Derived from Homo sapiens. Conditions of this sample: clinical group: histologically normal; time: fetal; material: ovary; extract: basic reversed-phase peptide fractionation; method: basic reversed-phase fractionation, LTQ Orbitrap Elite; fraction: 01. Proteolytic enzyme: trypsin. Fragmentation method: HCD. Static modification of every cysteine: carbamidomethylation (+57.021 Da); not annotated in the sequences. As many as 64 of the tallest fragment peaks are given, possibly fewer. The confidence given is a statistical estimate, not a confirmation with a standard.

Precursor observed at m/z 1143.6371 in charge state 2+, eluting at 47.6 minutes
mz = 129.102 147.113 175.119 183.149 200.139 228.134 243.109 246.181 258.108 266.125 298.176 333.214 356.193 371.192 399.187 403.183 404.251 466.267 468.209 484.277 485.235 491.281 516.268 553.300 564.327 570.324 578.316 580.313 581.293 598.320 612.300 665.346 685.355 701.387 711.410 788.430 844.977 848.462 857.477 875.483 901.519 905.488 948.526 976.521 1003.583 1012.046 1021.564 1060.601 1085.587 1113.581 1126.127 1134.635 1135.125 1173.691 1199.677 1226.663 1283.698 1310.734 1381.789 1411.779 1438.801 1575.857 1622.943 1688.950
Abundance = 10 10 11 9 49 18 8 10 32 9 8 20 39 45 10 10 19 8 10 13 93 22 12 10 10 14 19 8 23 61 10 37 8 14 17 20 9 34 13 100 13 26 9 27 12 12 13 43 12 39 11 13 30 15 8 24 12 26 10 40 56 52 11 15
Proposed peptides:
* NIQELIHGAHIGKPISSSASVK (prob. 0.99)
Mods: none; Monoisotopic mass: 2285.2492 Da; Precursor error: +4.6 ppm; Matched intensity: 89%; Bond coverage: 19 of 21; Protein match: Structural maintenance of chromosomes protein 1B (SMC1B, Q8NDV3); Position in protein: 60-81; Order not fixed by the main ion series: N1-I2, P14-I15
Annotation:
mz,ion
129.10,y1-H2O
147.11,y1
200.14,a2
228.13,b2
246.18,y2
258.11,internal-QE
266.13,internal-HGA
298.18,internal-PIS
333.21,y3
356.19,b3
371.19,internal-IQE
403.18,internal-HGAH
404.25,y4
468.21,b4-NH3
484.28,internal-IQEL
485.24,b4
491.28,y5
570.32,a5
578.32,y6
580.31,b5-H2O
581.29,b5-NH3
598.32,b5
665.35,y7
711.41,b6
788.43,y16^2+
844.98,y17^2+
848.46,b7
857.48,y9-H2O
875.48,y9
901.52,y18^2+
905.49,b8
948.53,a9
976.52,b9
1003.58,y10
1012.05,b20-H2O^2+
1021.56,y20-NH3^2+
1060.60,y11
1085.59,a10
1113.58,b10
1134.64,precursor-H2O^2+
1135.13,precursor-NH3^2+
1173.69,y12
1226.66,b11
1310.73,y13
1381.79,y14
1411.78,b13
1438.80,y15
1575.86,y16
1688.95,y17